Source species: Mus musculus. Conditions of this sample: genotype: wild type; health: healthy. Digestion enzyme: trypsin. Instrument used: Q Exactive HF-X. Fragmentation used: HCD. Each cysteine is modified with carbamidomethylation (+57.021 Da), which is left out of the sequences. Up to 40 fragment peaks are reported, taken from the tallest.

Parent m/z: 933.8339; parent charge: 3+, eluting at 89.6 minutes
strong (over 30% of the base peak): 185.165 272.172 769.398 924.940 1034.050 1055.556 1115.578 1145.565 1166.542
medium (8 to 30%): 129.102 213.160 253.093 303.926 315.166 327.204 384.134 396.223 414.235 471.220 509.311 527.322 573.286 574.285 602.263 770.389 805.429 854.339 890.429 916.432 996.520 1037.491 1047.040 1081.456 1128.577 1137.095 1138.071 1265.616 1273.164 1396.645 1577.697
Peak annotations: 129.102 y1-H2O, 185.165 a2, 213.160 b2, 315.166 int NSL, 327.204 b3, 396.223 b4-H2O, 414.235 b4, 509.311 b5-H2O, 527.322 b5, 573.286 y10(2+), 805.429 y7, 1047.040 y19-NH3(2+), 1055.556 y19(2+), 1128.577 y20-NH3(2+), 1137.095 y20(2+), 1145.565 y10
Peptide matches:
  LVNSLYPEGSKPVK(+43.01)VPENPPSMVFK, probability 0.25
  LVNSLYPEGSK(+43.01)PVKVPENPPSMVFK, probability 0.10
Observed mass: 2798.480 Da